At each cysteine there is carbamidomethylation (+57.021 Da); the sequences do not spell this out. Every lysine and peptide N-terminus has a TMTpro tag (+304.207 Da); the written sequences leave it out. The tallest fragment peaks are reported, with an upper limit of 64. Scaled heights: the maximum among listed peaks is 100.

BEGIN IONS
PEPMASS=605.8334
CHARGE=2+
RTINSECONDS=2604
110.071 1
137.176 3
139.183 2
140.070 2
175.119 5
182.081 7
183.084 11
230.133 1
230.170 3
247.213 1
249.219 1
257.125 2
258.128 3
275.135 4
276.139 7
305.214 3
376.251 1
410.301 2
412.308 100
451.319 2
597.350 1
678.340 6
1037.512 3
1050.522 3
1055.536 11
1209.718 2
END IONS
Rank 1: IDSSTVER, fairly confident, 90%
Modified residues: only the fixed ones | Molecular formula: C44[13C]7H88N12[15N]2O19 | Monoisotopic mass: 1209.6526 Da | Precursor error: -0.3 ppm | Explained intensity: 7% | Backbone bonds with an ion: 2 of 7 | Organism: Mus musculus | Observed mass: 1209.652 Da | Residues the ladder does not order: I1-D2, S3-E7
Labelled peaks: 175.119 y1, 678.340 y6, 305.214 cleaved tag

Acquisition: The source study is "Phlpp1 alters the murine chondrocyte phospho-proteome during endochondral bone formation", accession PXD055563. The sample was sourced from Mus musculus. The proteins had been digested by trypsin. MS used: Orbitrap Fusion Lumos.